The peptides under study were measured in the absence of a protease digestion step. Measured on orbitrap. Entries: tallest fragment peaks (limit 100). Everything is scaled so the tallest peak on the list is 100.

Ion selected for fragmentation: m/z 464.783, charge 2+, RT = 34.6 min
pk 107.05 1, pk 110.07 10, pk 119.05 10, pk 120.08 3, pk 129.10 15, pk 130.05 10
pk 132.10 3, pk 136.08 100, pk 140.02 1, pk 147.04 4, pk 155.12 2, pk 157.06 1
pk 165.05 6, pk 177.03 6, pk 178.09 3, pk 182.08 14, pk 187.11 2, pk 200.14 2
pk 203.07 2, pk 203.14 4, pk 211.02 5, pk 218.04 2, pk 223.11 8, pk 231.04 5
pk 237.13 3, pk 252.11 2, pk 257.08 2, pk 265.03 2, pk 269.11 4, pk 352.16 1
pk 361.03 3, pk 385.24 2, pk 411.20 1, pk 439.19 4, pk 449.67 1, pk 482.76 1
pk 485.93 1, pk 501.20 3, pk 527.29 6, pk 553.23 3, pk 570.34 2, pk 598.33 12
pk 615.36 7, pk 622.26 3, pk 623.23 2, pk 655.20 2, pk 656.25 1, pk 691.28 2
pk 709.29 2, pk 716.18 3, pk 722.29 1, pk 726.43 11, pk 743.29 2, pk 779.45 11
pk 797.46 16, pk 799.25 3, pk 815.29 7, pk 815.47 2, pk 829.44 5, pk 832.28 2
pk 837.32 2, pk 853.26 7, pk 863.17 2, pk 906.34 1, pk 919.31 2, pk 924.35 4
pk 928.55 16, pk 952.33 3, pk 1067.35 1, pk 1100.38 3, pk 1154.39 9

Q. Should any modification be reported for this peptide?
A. The answer is no.

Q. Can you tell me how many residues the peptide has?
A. Residues: 8.

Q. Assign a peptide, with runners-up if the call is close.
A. RQIEAKAL - good

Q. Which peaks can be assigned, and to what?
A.
- y1, 132.10
- y2, 203.14
- b4, 527.29
- a5, 570.34
- b5, 598.33
- b6, 726.43
- b7-H2O, 779.45
- b7, 797.46
- p, 928.55